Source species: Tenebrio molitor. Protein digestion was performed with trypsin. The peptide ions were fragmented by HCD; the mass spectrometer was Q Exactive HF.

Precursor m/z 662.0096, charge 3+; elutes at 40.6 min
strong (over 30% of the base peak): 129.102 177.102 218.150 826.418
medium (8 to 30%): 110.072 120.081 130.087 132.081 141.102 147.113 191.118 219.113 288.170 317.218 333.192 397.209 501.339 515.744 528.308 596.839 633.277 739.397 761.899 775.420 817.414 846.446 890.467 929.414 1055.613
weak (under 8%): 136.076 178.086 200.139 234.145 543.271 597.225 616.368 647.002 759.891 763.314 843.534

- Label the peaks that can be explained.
  y1 +K at 147.113; y2 +A at 218.150; y3 +V at 317.218; y5 +AL at 501.339; y6 +D at 616.368; y8 +KV at 843.534; y10 +PD at 1055.613; y10(2+) at 528.308; y11(2+) +H at 596.839; y14(2+) +NSE at 761.899; y15(2+) +E at 826.418; y16(2+) +K at 890.467; b2 +[Carbamidomethyl]-FK at 333.192; b7 at 929.414; y1-H2O at 129.102; y1-NH3 at 130.087; y2-H2O at 200.139; y15-H2O(2+) at 817.414; a1 at 177.102; imm. H at 110.072; imm. F at 120.081

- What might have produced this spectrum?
  [Carbamidomethyl]-FKENSEHPDKVDALVAK
Certainty: 85%

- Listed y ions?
  y1, y2, y3, y5, y6, y8, y10, y11, y14, y15 and y16.